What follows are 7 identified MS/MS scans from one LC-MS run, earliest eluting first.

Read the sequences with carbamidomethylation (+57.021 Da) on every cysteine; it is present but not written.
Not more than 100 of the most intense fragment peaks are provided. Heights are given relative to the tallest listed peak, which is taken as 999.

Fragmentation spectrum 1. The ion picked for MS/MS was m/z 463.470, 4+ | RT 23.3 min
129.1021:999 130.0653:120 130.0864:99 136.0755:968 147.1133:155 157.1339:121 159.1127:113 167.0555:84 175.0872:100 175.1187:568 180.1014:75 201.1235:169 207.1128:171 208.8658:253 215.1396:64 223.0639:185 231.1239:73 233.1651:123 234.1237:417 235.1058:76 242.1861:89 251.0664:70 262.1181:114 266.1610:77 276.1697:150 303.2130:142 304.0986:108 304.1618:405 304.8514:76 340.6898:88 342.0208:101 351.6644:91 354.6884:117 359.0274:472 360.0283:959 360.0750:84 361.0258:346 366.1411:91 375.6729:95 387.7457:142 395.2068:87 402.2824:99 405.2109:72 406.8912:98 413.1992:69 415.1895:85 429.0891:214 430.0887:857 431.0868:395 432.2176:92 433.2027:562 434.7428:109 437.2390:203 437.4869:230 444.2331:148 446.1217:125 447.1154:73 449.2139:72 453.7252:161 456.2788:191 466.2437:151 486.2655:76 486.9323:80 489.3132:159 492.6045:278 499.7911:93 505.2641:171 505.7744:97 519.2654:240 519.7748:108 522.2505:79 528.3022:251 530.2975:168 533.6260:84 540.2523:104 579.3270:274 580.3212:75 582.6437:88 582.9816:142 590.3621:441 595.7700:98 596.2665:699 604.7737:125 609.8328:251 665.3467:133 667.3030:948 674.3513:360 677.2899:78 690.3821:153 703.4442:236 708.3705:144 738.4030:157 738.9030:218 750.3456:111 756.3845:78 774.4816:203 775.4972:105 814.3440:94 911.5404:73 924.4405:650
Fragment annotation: 175.12: y1 +R; 304.16: y2 +E; 433.20: y3 +E; 596.27: y4 +Y; 667.30: y5 +A; 814.34: y6 +M[Oxidation]; 266.16: b2 +KH; 395.21: b3 +E; 466.24: b4 +A; 579.33: b5 +I; 708.37: b6 +E; 354.69: b6²⁺; 405.21: b7²⁺ +T; 924.44: b8 +D; 519.27: b9²⁺ +I; 415.19: y3-H2O; 750.35: y6-CH4SO; 449.21: b4-NH3; 453.73: b8-H2O²⁺; 136.08: imm Y
Candidate peptides:
1. KHEAIETDIM[Oxidation]AYEER, 99%
PTMs: oxidation on M10
Monoisotopic mass: 1849.8516 Da
Bond coverage: 13 of 14
Another precursor seems to contribute: NFLKEYGSHAITSVKR/4 at m/z 463.25, with 262.12: b2; 303.21: y2; 402.28: y3; 489.31: y4; 590.36: y5; 703.44: y6; 774.48: y7; 911.54: y8

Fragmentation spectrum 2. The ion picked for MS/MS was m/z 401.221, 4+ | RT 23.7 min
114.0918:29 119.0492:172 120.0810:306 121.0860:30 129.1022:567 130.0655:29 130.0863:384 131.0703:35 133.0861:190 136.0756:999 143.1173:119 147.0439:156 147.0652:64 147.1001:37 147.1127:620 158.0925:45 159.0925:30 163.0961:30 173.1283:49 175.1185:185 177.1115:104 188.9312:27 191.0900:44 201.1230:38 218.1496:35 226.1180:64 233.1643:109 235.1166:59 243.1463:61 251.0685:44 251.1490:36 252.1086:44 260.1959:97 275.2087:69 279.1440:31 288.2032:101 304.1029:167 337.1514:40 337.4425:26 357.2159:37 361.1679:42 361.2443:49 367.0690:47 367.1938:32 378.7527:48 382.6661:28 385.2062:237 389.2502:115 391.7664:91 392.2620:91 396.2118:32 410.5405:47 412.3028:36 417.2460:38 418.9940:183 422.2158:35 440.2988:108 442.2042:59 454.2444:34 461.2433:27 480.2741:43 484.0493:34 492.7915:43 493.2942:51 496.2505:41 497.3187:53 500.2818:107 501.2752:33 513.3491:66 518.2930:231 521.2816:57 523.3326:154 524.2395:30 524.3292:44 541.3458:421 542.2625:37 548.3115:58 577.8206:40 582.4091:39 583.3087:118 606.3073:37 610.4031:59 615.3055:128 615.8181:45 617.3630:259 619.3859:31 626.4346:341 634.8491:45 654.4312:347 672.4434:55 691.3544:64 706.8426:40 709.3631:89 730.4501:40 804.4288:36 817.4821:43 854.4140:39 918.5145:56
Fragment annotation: 147.11: y1 +K; 275.21: y2 +K; 389.25: y3 +N; 518.29: y4 +E; 617.36: y5 +V; 730.45: y6 +L; 817.48: y7 +S; 918.51: y8 +T; 577.82: y10²⁺ +HV; 634.85: y11²⁺ +N; 480.27: y13³⁺ +GL; 129.10: y1-H2O; 130.09: y1-NH3; 500.28: y4-H2O; 501.28: y4-NH3; 357.22: y6-NH3²⁺; 854.41: b8-H2O; 422.22: int. GLNH; 136.08: imm Y
Candidate peptides:
1. YGLNHVTSLVENKK, 99%
PTMs: none
Monoisotopic mass: 1600.8573 Da
Bond coverage: 11 of 13

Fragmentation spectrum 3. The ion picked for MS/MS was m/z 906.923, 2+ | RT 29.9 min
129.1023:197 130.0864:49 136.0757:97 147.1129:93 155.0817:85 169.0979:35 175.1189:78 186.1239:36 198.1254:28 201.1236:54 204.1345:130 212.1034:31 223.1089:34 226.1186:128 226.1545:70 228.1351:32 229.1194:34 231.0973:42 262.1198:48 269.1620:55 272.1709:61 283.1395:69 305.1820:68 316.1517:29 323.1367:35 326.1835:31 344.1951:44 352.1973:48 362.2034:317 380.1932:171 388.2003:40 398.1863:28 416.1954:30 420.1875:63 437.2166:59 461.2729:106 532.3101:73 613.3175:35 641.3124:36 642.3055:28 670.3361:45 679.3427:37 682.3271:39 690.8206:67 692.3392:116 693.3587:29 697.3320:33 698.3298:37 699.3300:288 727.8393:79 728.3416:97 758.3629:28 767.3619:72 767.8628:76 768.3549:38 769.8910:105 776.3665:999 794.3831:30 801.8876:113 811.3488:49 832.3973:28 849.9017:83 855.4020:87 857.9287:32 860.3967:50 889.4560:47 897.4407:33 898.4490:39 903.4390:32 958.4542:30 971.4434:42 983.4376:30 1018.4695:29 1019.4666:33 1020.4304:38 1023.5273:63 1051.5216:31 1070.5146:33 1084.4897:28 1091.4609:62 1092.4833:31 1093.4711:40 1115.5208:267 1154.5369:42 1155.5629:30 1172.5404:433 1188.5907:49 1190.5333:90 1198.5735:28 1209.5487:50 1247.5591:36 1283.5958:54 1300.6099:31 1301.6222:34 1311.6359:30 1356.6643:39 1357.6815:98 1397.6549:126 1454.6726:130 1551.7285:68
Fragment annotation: 147.11: y1 +K; 204.13: y2 +G; 305.18: y3 +T; 362.20: y4 +G; 461.27: y5 +V; 532.31: y6 +A; 692.34: y7 +C; 855.40: y8 +Y; 1018.47: y9 +Y; 1115.52: y10 +P; 1172.54: y11 +G; 1300.61: y12 +Q; 1397.65: y13 +P; 699.33: y13²⁺; 1454.67: y14 +G; 727.84: y14²⁺; 1551.73: y15 +P; 776.37: y15²⁺; 849.90: y16²⁺ +F; 262.12: b3 +GGF; 416.20: b5 +PG; 698.33: b8 +PQG; 129.10: y1-H2O; 130.09: y1-NH3; 186.12: y2-H2O; 344.20: y4-H2O; 1154.54: y11-H2O; 690.82: y13-NH3²⁺; 767.36: y15-H2O²⁺; 398.19: b5-H2O; 388.20: a5; 670.34: a8; 155.08: int. PG; 198.13: int. PQ-CO; 226.12: int. PQ; 228.14: int. AVG; 283.14: int. GPQ; 380.19: int. PGPQ; 437.22: int. PGPQG; 136.08: imm Y; 728.34: y14²⁺ iso1; 767.86: y15-H2O²⁺ iso1; 1019.47: y9 iso1; 1301.62: y12 iso1
Candidate peptides:
1. GGFPGPQGPYYCAVGTGK, 99%
PTMs: only the fixed ones
Monoisotopic mass: 1811.8301 Da
Bond coverage: 16 of 17

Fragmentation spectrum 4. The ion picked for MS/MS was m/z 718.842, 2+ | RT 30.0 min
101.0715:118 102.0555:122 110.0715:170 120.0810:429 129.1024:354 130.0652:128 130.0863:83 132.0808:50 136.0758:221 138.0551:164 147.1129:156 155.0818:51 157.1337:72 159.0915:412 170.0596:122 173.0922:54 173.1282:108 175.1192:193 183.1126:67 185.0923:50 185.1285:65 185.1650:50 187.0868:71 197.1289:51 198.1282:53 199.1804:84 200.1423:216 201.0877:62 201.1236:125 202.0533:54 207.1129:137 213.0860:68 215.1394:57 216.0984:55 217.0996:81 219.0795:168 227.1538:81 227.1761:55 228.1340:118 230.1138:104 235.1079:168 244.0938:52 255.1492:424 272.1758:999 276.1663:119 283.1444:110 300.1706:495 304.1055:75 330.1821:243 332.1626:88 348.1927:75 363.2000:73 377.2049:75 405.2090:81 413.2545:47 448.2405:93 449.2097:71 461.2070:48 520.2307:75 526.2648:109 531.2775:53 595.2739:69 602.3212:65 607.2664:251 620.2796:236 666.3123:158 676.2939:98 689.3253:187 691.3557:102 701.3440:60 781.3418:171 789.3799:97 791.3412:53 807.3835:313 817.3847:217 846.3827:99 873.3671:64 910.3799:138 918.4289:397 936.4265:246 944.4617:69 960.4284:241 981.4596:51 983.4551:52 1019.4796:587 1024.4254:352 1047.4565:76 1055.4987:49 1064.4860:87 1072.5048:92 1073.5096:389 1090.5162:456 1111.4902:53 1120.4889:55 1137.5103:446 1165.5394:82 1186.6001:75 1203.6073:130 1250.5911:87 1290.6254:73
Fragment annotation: 147.11: y1 +K; 377.20: y3 +TE; 448.24: y4 +A; 595.27: y5 +M[Oxidation]; 666.31: y6 +A; 781.34: y7 +D; 910.38: y8 +E; 1024.43: y9 +N; 1137.51: y10 +L; 1250.59: y11 +L; 300.17: b2 +WL; 413.25: b3 +L; 129.10: y1-H2O; 130.09: y1-NH3; 531.28: y5-CH4SO; 846.38: y8-CH4SO; 960.43: y9-CH4SO; 1073.51: y10-CH4SO; 1120.49: y10-NH3; 1186.60: y11-CH4SO; 272.18: a2; 102.06: imm E; 159.09: imm W
Candidate peptides:
1. WLLNEDAM[Oxidation]ATEK, 99%
PTMs: oxidation on M8
Monoisotopic mass: 1435.6653 Da
Bond coverage: 10 of 11

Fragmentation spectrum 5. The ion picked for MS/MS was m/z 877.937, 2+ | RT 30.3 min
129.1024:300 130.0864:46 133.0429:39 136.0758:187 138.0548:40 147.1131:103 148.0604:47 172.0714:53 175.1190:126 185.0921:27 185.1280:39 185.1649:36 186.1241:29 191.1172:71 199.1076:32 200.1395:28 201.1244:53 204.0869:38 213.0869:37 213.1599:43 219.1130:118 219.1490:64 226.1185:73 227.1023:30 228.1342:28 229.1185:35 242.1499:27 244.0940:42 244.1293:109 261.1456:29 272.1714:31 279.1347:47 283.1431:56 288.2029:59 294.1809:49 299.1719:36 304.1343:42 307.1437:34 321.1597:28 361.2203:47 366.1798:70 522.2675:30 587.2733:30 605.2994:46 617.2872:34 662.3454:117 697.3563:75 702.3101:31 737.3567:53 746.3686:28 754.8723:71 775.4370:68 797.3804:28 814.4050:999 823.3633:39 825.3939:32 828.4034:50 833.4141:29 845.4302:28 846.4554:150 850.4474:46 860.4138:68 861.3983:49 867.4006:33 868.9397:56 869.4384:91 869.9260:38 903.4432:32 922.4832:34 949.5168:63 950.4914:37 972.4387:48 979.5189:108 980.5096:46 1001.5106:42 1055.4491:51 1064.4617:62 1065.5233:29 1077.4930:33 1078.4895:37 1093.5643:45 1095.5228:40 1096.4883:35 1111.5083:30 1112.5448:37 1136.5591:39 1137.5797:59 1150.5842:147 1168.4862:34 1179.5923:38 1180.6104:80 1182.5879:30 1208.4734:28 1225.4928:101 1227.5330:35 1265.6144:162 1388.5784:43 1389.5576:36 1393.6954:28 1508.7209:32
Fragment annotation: 175.12: y1 +R; 288.20: y2 +L; 662.35: y6; 775.44: y7 +I; 979.52: y9 +GF; 1093.56: y10 +N; 1150.58: y11 +G; 1265.61: y12 +D; 1393.70: y13 +K; 697.36: y13²⁺; 1508.72: y14 +D; 754.87: y14²⁺; 828.40: y15²⁺ +F; 219.15: a2; 868.94: prec-H2O²⁺; 869.44: prec-H2O²⁺ iso1
Candidate peptides:
1. VFDKDGNGFISASELR, 99%
PTMs: none
Monoisotopic mass: 1753.8635 Da
Bond coverage: 11 of 15

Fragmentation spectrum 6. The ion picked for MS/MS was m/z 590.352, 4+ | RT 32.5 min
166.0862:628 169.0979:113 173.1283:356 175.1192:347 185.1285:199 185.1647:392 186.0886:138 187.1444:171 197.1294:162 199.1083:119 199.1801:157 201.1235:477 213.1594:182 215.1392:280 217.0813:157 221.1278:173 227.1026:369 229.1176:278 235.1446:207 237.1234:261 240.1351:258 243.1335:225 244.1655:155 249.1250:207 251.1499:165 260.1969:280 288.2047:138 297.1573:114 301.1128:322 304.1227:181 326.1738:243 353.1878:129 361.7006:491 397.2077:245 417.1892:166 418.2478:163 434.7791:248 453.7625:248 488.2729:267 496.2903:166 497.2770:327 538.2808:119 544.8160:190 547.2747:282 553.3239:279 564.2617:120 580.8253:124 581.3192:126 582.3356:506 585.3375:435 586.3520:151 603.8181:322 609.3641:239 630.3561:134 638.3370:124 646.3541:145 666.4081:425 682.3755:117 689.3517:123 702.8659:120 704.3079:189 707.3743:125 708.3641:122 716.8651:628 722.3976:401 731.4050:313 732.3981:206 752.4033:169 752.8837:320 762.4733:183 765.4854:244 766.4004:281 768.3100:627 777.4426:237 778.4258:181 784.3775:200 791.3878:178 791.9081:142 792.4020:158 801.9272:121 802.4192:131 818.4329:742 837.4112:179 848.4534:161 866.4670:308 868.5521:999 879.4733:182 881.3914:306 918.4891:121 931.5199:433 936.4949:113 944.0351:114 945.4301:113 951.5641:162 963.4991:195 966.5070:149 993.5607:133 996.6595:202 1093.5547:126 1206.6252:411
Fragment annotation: 260.20: y2 +LK; 187.14: y3²⁺ +L; 868.55: y8; 434.78: y8²⁺; 996.66: y9 +K; 762.47: y15²⁺; 585.34: b6; 722.40: b7 +H; 361.70: b7²⁺; 418.25: b8²⁺ +I; 453.76: b9²⁺ +A; 993.56: b10 +S; 497.28: b10²⁺; 944.04: b19²⁺; 169.10: b2-NH3; 353.19: b7-NH3²⁺; 488.27: b10-H2O²⁺; 544.82: b11-H2O²⁺; 580.83: b12-NH3²⁺; 397.21: int. PAVE; 609.36: int. PAVEVL
Candidate peptides:
1. KGNTALHIASLAGQKPAVEVLLK, 90%
PTMs: none
Monoisotopic mass: 2357.3795 Da
Bond coverage: 10 of 22

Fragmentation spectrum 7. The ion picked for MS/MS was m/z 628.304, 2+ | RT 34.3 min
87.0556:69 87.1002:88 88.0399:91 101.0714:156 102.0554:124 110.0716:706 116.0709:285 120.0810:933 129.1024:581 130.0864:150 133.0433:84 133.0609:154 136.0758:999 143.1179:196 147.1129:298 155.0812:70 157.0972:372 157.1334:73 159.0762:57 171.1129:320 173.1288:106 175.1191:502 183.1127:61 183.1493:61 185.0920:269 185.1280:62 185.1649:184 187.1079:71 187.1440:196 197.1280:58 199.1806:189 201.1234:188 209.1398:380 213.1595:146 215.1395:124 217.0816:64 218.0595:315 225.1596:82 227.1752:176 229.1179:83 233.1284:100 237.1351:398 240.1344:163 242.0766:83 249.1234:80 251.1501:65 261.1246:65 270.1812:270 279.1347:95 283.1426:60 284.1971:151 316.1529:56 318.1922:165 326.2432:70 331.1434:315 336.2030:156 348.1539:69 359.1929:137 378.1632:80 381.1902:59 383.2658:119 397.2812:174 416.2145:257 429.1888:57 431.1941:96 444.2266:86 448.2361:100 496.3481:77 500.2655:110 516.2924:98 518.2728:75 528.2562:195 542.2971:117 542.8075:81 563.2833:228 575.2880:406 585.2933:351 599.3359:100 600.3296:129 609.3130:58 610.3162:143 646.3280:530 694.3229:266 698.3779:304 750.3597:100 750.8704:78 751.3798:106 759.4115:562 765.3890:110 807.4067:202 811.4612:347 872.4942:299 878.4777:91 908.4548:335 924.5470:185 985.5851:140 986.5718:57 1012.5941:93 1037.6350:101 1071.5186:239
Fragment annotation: 147.11: y1 +K; 359.19: y3 +PD; 416.21: y4 +G; 563.28: y5 +F; 694.32: y6 +M; 807.41: y7 +I; 908.45: y8 +T; 1071.52: y9 +Y; 185.09: b2 +SP; 348.15: b3 +Y; 129.10: y1-H2O; 130.09: y1-NH3; 431.19: b4-H2O; 157.10: a2; 88.04: imm D; 120.08: imm F; 136.08: imm Y
Candidate peptides:
1. SPYTIMFGPDK, 99%
PTMs: none
Monoisotopic mass: 1254.5955 Da
Bond coverage: 8 of 10

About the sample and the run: The origin of the sample is Pocillopora acuta. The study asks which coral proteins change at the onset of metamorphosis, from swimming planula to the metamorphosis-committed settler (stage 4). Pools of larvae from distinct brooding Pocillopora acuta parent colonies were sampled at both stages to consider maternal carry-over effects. Conditions of this sample: material: whole larvae (pool of 10); time: stage 4 settler. The protease used was trypsin. MS/MS on Q Exactive HF, fragmentation by HCD.